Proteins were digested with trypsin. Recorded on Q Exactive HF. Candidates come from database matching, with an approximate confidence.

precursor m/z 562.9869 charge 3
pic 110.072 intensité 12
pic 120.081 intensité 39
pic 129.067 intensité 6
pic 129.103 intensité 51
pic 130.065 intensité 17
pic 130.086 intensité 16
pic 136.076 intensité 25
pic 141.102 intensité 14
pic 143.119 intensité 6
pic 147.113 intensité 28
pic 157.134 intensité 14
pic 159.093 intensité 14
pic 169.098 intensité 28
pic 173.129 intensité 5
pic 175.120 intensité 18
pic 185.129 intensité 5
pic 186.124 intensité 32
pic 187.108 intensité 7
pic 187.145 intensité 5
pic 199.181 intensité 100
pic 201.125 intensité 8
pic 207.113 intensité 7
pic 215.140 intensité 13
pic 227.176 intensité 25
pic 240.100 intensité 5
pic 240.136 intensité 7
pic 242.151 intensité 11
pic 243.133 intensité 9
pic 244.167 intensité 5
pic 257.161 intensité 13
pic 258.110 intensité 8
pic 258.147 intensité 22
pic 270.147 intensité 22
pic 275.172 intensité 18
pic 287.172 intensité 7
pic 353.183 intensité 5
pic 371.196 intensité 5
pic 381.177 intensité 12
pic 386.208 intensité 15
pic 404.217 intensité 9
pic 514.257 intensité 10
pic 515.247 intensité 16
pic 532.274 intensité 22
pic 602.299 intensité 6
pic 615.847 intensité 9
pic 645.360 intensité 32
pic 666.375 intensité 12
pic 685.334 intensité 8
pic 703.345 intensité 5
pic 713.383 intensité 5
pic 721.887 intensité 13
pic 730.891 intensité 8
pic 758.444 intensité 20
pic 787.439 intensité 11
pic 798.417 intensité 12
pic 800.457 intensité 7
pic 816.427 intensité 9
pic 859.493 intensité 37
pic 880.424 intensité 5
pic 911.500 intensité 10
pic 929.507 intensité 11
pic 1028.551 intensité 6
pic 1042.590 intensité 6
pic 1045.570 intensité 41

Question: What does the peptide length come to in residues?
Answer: 13 amino acid residues.

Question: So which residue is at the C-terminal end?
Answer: K = lysine.

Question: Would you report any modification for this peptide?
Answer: Yes, as follows: carbamidomethylation on K5.

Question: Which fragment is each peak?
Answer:
147.113	y1
275.172	y2
404.217	y3
532.274	y4
645.360	y5
758.444	y6
859.493	y7
1045.570	y8
615.847	y9++
666.375	y10++
730.891	y11++
787.439	y12++
227.176	b2
929.507	b7
1042.590	b8
129.103	y1-H2O
130.086	y1-NH3
257.161	y2-H2O
258.147	y2-NH3
386.208	y3-H2O
515.247	y4-NH3
1028.551	y8-NH3
721.887	y11-H2O++
911.500	b7-H2O
199.181	a2
187.145	internal-TL-CO
215.140	internal-TL
240.100	internal-QE-H2O
242.151	internal-LQ
243.133	internal-LE
258.110	internal-QE
287.172	internal-TK[+57.0215]
353.183	internal-LQE-H2O
371.196	internal-LQE
602.299	internal-ETK[+57.0215]W
159.093	imm(W)

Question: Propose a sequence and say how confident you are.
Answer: LLETK[+57.0215]WTLLQEQK
ID confidence: 0.90

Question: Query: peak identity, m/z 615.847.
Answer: Identity of m/z 615.847: y9++ - the last 9 residues (KWTLLQEQK), charge 2+.

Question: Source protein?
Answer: Keratin, type II cytoskeletal 7 (KRT7, P08729), residues 118 to 130.

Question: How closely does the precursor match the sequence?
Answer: The expected m/z is 562.9857, making the error +2.2 ppm.

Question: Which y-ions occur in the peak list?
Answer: y1, y2, y3, y4, y5, y6, y7, y8, y9, y10, y11 and y12.